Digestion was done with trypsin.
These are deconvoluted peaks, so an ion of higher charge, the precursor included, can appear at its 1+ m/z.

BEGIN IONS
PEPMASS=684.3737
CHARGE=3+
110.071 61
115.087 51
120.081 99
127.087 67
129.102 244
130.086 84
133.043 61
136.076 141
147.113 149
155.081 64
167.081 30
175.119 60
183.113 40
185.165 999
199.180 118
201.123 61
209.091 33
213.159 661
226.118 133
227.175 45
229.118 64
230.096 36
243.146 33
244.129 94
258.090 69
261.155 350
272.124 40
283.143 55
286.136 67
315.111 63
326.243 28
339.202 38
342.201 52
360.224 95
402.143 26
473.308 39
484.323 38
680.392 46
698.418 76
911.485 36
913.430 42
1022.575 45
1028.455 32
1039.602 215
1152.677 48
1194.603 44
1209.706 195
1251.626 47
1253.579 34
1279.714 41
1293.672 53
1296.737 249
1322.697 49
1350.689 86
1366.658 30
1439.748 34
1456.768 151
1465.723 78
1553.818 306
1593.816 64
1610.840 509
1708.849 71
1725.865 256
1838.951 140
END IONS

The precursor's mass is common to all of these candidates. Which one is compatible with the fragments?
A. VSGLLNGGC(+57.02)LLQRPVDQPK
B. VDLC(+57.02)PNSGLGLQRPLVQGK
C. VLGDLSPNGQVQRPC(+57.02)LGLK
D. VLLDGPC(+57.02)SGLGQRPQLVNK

Option: D; peptide: VLLDGPC(+57.02)SGLGQRPQLVNK. Totals of matched b and y ions: 2 for A, 1 for B, 4 for C and 16 for D.

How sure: firm, 99%
Peak assignments: {"147.113": "y1", "261.155": "y2", "360.224": "y3", "473.308": "y4", "698.418": "y6", "1039.602": "y9", "1152.677": "y10", "1209.706": "y11", "1296.737": "y12", "1456.768": "y13", "1553.818": "y14", "1610.840": "y15", "1725.865": "y16", "1838.951": "y17", "213.159": "b2", "326.243": "b3", "129.102": "y1-H2O", "130.086": "y1-NH3", "243.146": "y2-H2O", "244.129": "y2-NH3", "1022.575": "y9-NH3", "1279.714": "y12-NH3", "1439.748": "y13-NH3", "1593.816": "y15-NH3", "1708.849": "y16-NH3", "185.165": "a2", "127.087": "int GP-CO", "155.081": "int GP", "199.180": "int LL-CO", "201.123": "int LD-CO", "226.118": "int PQ", "227.175": "int LL", "229.118": "int LD", "230.096": "int PC(+57.02)-CO", "258.090": "int PC(+57.02)", "315.111": "int GPC(+57.02)", "339.202": "int PQL", "342.201": "int LLD", "402.143": "int GPC(+57.02)S", "133.043": "imm(C(cam))"}